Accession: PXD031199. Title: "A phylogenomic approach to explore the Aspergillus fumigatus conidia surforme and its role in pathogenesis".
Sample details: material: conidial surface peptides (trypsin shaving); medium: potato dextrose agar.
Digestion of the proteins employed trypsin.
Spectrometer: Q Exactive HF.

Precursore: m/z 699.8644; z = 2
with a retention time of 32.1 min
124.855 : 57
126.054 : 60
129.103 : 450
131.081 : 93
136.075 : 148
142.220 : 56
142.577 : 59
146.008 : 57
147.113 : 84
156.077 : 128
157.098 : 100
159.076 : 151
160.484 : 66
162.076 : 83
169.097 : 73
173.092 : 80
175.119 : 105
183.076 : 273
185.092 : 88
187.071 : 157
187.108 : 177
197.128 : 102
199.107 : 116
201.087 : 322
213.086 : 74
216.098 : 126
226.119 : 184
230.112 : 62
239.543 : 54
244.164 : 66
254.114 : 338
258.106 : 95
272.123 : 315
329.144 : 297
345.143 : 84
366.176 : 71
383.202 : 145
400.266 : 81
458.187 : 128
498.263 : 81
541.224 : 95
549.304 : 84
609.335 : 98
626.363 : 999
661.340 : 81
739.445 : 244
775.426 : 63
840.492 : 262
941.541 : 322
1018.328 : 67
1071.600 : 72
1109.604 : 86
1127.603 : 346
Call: [Acetyl]-ASAGETTLPERPK (0.99)
Modifications: acetylation on the N-terminus
Chemical formula: C59H99N17O22
Monoisotopic mass: 1397.7151 Da
Precursor error: -0.6 ppm
Cleavages seen: 10 of 12
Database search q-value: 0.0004
Protein match: glutamine--tRNA ligase (NFIA_034290, A1CYP1)
Residues: 2-14
Precursor neutral mass: 1397.714 Da
Peak annotations:
y1-H2O	129.10
int. SA-CO	131.08
y1	147.11
int. SA	159.08
a2	173.09
b2-H2O	183.08
int. GE	187.07
b2	201.09
int. SAG	216.10
y2	244.16
b3-H2O	254.11
int. AGE	258.11
b3	272.12
b4	329.14
int. PER	383.20
y3	400.27
b5	458.19
b6-H2O	541.22
y5-NH3	609.34
y5	626.36
y6	739.45
y7	840.49
y8	941.54
y10	1127.60